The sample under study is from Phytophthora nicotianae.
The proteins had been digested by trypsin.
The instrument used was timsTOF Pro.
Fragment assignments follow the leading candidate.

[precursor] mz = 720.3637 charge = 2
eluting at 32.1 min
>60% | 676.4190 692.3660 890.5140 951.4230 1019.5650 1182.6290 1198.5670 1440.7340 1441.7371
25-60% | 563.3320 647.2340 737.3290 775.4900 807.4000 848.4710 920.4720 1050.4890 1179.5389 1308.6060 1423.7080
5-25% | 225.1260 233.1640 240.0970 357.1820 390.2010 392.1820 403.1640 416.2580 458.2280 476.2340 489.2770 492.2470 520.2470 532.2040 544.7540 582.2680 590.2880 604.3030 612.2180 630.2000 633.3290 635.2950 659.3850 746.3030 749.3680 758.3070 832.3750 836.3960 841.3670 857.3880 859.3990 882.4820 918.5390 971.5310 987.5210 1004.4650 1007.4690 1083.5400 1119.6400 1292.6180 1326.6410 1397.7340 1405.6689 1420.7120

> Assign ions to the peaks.
416.2580 is y3 +LQR, 563.3320 is y4 +F, 676.4190 is y5 +L, 775.4900 is y6 +V, 890.5140 is y7 +D, 1019.5650 is y8 +E, 1182.6290 is y9 +Y, 659.3850 is y5-NH3, 240.0970 is b2-H2O, 403.1640 is b3-H2O, 532.2040 is b4-H2O, 647.2340 is b5-H2O, 746.3030 is b6-H2O, 859.3990 is b7-H2O

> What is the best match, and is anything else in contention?
EQYEDVLFLQR
Reliability: 0.99
Also possible: -

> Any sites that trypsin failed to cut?
None present.

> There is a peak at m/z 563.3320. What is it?
m/z 563.3320 represents y4, namely the last 4 residues (FLQR), charge 1+.

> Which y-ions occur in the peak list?
y3, y4, y5, y6, y7, y8 and y9.